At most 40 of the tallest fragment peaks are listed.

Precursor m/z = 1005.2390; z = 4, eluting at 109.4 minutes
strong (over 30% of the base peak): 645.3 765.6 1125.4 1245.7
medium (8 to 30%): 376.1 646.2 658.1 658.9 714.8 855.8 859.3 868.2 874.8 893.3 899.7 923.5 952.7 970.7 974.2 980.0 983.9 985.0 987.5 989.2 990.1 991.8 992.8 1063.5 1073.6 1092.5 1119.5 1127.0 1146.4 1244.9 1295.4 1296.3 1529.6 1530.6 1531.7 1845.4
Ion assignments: y1 +K[TMT6plex] at 376.1; y4 +PGD at 645.3; y7 +MDV at 990.1; y21++ at 1244.9; y22++ +T at 1295.4; b10++ at 658.1; b11++ +L at 714.8; b12 +T at 1529.6; b12++ at 765.6; y6 or b6 at 859.3; y16-NH3++ or y16-H2O++ at 987.5; y4 M+1 at 646.2; b12 M+1 at 1530.6
Peptide: [TMT6plex]-TNPSVMIDDLLTPC[Carbamidomethyl]SPGDPGAIEMTWMDVPGDK[TMT6plex]
Conf.: 60%
Neutral mass: 4016.927 Da

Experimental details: Sample species: Mus musculus. Proteins were subjected to digestion with trypsin. Fragmentation = CID. Fragment m/z values are accurate only to about 0.5.